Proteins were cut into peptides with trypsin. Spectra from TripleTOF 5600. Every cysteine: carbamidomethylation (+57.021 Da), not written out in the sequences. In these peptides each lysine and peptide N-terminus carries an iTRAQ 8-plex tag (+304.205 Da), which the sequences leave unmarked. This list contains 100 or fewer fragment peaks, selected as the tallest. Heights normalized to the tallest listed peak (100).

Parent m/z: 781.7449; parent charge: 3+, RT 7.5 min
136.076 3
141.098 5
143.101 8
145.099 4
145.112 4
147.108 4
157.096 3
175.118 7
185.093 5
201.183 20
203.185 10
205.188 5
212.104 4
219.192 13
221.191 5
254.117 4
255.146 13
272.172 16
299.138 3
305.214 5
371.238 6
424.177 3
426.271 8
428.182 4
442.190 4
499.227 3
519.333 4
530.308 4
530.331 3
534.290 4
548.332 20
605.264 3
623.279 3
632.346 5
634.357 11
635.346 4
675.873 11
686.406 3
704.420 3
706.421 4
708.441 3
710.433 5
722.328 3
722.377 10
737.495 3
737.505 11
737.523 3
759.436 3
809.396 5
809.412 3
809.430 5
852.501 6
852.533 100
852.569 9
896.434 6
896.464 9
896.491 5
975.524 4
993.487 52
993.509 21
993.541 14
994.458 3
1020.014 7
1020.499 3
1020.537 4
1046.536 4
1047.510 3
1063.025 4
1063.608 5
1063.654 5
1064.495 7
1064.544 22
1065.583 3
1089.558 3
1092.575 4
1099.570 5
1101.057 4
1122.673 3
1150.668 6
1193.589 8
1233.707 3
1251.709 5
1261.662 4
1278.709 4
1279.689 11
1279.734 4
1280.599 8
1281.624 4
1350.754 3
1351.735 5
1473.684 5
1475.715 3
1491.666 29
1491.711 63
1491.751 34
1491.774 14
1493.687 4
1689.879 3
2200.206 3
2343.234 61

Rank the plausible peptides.
* KDPNSEAPSSSTYVPR, 99%

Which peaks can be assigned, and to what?
852.533: b_2 | 1491.711: y_14 | 2343.234: precursor | 1064.544: y_10 | 993.509: y_9 | 272.172: y_2 | 255.146: y_2-NH3 | 737.505: b_1 | 1279.689: b_6 | 675.873: b_7++ | 722.377: y_6 | 896.464: b_12-H2O++ | 1280.599: y_12 | 1193.589: y_11 | 175.118: y_1 | 1150.668: b_5 | 896.434: y_8 | 371.238: y_3 | 1251.709: a_6 | 1063.654: b_4 | 305.214: cleaved tag | 1473.684: y_14-H2O | 1046.536: y_10-H2O | 635.346: y_5 | 1350.754: b_7 | 809.412: y_7 | 1122.673: a_5 | 1047.510: y_10-NH3 | 136.076: Imm-Y

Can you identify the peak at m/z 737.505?
The m/z 737.505 peak is b_1, meaning the first residue (K), charge 1+.

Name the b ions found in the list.
b1, b2, b4, b5, b6 and b7.